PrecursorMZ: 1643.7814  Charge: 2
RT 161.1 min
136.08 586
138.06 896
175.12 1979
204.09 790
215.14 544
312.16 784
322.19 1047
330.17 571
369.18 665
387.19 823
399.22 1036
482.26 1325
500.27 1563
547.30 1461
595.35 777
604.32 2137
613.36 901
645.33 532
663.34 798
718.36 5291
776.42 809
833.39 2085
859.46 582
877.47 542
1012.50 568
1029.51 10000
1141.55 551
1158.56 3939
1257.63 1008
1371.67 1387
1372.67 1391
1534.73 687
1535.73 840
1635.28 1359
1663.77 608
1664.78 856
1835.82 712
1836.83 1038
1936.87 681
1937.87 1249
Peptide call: LGLDTLYTGTTDVTGDEYNVEPVDNGPGAFR
Conf.: 0.99
Modified residues: none
Formula: C143H216N36O53
Calculated monoisotopic mass: 3285.5313 Da
Error: +5.1 ppm
Explained intensity: 90%
Bonds covered: 19 of 30
Species: Bombyx mori
Precursor neutral mass: 3285.548 Da
Order not fixed by the main ion series: L1-D4, G9-V13, G15-D16, P22-V23, P27-A29
Matched peaks: 175.12 is y1 | 322.19 is y2 | 547.30 is y5 | 604.32 is y6 | 718.36 is y7 | 833.39 is y8 | 1029.51 is y10 | 1158.56 is y11 | 1257.63 is y12 | 1371.67 is y13 | 1534.73 is y14 | 1663.77 is y15 | 1835.82 is y17 | 1936.87 is y18 | 399.22 is b4 | 500.27 is b5 | 613.36 is b6 | 776.42 is b7 | 877.47 is b8 | 1012.50 is y10-NH3 | 482.26 is b5-H2O | 595.35 is b6-H2O | 859.46 is b8-H2O | 215.14 is int TL | 312.16 is int PVD | 330.17 is int LDT | 387.19 is int GLDT | 136.08 is Y immonium | 1372.67 is y13 isotope | 1535.73 is y14 isotope | 1664.78 is y15 isotope | 1836.83 is y17 isotope | 1937.87 is y18 isotope

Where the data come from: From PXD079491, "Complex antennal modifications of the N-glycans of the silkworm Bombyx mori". The specimen is from Bombyx mori. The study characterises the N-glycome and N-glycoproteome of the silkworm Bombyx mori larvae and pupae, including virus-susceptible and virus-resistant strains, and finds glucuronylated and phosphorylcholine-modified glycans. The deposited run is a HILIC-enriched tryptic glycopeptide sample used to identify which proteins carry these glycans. Protein digestion was performed with trypsin. Instrument: Q Exactive HF, HCD.